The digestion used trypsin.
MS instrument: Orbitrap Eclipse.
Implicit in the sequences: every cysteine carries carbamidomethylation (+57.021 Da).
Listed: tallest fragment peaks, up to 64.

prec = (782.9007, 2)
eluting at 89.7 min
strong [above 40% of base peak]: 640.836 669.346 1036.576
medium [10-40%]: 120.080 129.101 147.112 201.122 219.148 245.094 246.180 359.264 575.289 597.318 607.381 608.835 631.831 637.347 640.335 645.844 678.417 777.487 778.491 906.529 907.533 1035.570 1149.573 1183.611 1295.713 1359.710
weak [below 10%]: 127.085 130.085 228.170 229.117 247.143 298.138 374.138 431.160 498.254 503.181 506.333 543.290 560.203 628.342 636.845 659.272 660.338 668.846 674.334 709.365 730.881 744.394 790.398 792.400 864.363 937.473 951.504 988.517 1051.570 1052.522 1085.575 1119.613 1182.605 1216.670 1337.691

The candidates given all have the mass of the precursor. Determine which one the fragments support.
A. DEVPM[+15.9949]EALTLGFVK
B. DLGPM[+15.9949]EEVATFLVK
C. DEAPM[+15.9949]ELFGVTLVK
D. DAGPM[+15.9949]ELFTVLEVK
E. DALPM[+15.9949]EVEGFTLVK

B. Per candidate, the matched b and y ions number 3 for A, 14 for B, 4 for C, 2 for D and 4 for E.

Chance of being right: 99%
Marked peaks: {"imm F": 120.080, "y1-H2O": 129.101, "y1-NH3": 130.085, "y1": 147.112, "a2": 201.122, "y2-H2O": 228.170, "b2": 229.117, "y2": 246.180, "y3": 359.264, "int. PM[+15.9949]E": 374.138, "int. GPM[+15.9949]E": 431.160, "int. PM[+15.9949]EE": 503.181, "y4": 506.333, "y5": 607.381, "y12-CH4SO++": 636.845, "y11++": 640.335, "b6": 659.272, "y12-NH3++": 660.338, "y12++": 668.846, "y6": 678.417, "y7": 777.487, "y8": 906.529, "y9": 1035.570, "y10": 1182.605}
Likely interfering peptide: VFSIDTVVKPLPPVM[+15.9949]AYNVSR (3+, m/z 783.43): b2 247.143, y6 709.365, y9 1052.522, y10 1149.573, y12 1359.710